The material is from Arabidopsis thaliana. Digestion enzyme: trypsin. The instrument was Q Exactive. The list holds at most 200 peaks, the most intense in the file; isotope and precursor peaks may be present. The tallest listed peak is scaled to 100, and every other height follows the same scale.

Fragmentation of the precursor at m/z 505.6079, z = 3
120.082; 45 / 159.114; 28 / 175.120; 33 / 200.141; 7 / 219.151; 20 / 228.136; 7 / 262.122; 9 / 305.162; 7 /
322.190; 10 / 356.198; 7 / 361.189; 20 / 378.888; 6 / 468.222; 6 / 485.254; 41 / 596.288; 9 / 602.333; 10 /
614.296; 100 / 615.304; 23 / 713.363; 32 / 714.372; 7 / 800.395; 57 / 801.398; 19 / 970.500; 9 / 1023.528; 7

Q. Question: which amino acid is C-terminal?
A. The residue is arginine (R).

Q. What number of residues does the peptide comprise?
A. 13 residues.

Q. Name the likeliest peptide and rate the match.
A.
  VFNLAGLSVEYFR (confident, 99%)

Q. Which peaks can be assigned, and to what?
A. 175.120 (y1), 322.190 (y2), 485.254 (y3), 614.296 (y4), 713.363 (y5), 800.395 (y6), 970.500 (y8), 361.189 (b3), 602.333 (b6), 305.162 (y2-NH3), 468.222 (y3-NH3), 596.288 (y4-H2O), 1023.528 (y9-H2O), 219.151 (a2), 200.141 (NL-CO internal), 228.136 (NL internal), 262.122 (FN internal), 120.082 (imm. F), 615.304 (y4 M+1), 714.372 (y5 M+1), 801.398 (y6 M+1)

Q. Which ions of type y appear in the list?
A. y1, y2, y3, y4, y5, y6 and y8.

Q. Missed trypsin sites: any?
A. The peptide contains none.